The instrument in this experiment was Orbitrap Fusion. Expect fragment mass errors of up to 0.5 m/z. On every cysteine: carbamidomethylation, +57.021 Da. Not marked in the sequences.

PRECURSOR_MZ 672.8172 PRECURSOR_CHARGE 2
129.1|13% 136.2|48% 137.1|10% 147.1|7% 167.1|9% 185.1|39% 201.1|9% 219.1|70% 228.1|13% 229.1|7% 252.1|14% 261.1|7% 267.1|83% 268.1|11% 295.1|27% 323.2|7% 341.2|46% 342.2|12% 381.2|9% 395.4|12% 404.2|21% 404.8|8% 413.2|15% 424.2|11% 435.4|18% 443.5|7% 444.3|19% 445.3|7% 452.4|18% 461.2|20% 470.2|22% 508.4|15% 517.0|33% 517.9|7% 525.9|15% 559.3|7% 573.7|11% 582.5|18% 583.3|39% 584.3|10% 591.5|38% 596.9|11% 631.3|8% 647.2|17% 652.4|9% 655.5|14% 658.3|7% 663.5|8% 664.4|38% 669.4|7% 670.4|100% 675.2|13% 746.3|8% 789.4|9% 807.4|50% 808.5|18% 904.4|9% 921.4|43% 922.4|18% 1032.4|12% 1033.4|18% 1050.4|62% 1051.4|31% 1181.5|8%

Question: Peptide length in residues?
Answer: Peptide length = 11 residues.

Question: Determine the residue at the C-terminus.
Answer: Arginine, i.e. R.

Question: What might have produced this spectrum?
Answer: YMENHSIEGVR[+10.0083]
P(correct): 99%

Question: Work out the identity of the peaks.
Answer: y1-H2O 167.1, y1 185.1, a2 267.1, b2 295.1, y3-H2O 323.2, y3 341.2, y7++ 404.2, b3 424.2, y8++ 461.2, y4 470.2, y9++ 525.9, y5 583.3, y5 M+1 584.3, y10++ 591.5, a5 647.2, y6-H2O 652.4, b5-NH3 658.3, y6 670.4, b5 675.2, y7-H2O 789.4, y7 807.4, y7 M+1 808.5, y8-NH3 904.4, y8 921.4, y8 M+1 922.4, y9-NH3 or a9 1033.4, y9 1050.4, y9 M+1 1051.4, y10 1181.5

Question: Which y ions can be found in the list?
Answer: y1, y3, y4, y5, y6, y7, y8, y9 and y10.

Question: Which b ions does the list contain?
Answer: b2, b3 and b5.